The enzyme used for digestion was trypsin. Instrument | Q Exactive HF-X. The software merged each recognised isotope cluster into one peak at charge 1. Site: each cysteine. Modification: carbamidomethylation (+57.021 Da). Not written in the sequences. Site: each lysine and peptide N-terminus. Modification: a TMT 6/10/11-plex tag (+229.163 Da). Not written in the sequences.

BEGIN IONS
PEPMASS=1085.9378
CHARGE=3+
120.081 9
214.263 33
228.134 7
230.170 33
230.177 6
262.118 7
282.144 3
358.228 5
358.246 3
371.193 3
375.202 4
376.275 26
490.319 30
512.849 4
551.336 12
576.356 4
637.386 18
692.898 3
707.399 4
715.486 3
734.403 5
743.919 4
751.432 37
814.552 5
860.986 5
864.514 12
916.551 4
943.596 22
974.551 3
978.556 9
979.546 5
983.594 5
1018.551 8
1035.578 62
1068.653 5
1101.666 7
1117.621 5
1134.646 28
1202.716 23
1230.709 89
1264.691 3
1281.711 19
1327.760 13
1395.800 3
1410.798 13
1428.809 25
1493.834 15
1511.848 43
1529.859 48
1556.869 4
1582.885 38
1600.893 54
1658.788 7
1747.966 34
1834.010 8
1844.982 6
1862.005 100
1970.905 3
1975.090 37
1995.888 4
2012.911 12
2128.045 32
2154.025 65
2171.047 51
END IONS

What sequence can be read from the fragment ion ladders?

The precursor's neutral mass is 3254.792 Da, given m/z 1085.9378 and charge 3+.

The y ladder begins at 19.018 (water plus a proton) and is read from the C-terminus:
y1 376.275: +357.257 = K(+229.16)
y2 490.319: +114.044 = N
y3 637.386: +147.067 = F
y4 751.432: +114.046 = N
y5 864.514: +113.082 = L/I
y6 978.556: +114.042 = N
y7 1035.578: +57.022 = G
y8 1134.646: +99.068 = V
y9 1281.711: +147.065 = F
The last y ion falls 1974.09 short of MH+, which corresponds to an unassigned stretch

b series read N-terminus first; origin at a proton (1.007):
b1 358.228: +357.221 = Q with the terminal +229.16
b2 715.486: +357.258 = K(+229.16)
b3 814.552: +99.066 = V
b4 943.596: +129.044 = E
b6 1101.666: +158.070 = a gap that fits A + S, or G + T (order open)
b7 1230.709: +129.043 = E
b8 1327.760: +97.051 = P
b9 1428.809: +101.049 = T
b10 1529.859: +101.050 = T
b11 1600.893: +71.034 = A
b12 1747.966: +147.073 = F
b13 1862.005: +114.039 = N
b14 1975.090: +113.085 = L/I

Reading, N- to C-terminus: QKVE[158.070]EPTTAFNLFVGNLNFNK (unresolved stretches are given as masses). Each L may be isoleucine.

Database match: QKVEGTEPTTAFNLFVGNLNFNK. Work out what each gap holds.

158.070 Da is GT, whose residues add up to 158.069.
The whole peptide comes to 3254.791 Da, against 3254.792 measured.

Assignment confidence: 99%
Explained peaks:
- 376.28: y1
- 490.32: y2
- 637.39: y3
- 751.43: y4
- 864.51: y5
- 978.56: y6
- 1035.58: y7
- 1134.65: y8
- 1281.71: y9
- 358.23: b1
- 715.49: b2
- 358.25: b2^2
- 814.55: b3
- 943.60: b4
- 1101.67: b6
- 551.34: b6^2
- 1230.71: b7
- 1327.76: b8
- 1428.81: b9
- 1529.86: b10
- 1600.89: b11
- 1747.97: b12
- 1862.01: b13
- 1975.09: b14
- 734.40: y4-NH3
- 1018.55: y7-NH3
- 1117.62: y8-NH3
- 1264.69: y9-NH3
- 983.59: b5-NH3
- 1410.80: b9-H2O
- 1511.85: b10-H2O
- 1582.89: b11-H2O
- 1844.98: b13-NH3
- 1202.72: a7
- 1834.01: a13
- 228.13: int. NL
- 262.12: int. FN
- 371.19: int. PTTA
- 375.20: int. FNL
- 120.08: immonium F
- 230.17: whole tag